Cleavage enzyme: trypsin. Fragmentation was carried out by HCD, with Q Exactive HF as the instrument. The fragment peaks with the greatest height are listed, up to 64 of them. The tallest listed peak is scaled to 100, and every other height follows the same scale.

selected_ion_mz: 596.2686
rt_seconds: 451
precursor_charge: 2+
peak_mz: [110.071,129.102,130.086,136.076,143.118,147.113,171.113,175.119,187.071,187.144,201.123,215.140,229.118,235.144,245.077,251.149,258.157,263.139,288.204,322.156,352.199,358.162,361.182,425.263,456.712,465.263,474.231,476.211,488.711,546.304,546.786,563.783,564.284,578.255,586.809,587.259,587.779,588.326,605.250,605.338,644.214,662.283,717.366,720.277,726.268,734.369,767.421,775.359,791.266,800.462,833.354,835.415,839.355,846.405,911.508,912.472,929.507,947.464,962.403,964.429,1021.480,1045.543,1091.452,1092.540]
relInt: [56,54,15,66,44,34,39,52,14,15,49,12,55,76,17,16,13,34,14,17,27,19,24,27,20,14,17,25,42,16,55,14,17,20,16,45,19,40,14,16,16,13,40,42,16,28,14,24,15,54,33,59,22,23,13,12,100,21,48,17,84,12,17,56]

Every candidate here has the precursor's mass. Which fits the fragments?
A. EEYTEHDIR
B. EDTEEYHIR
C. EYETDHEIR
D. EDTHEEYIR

B (EDTEEYHIR). The number of matched b and y ions is 2 for A, 9 for B, 2 for C and 6 for D.

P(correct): 99%
Assigned peaks: 136.076 imm. Y; 110.071 imm. H; 175.119 y1+; 587.259 parent-H2O++; 588.326 y4+; 717.366 y5+; 425.263 y3+; 846.405 y6+; 947.464 y7+; 245.077 b2+; 474.231 y7++; 288.204 y2+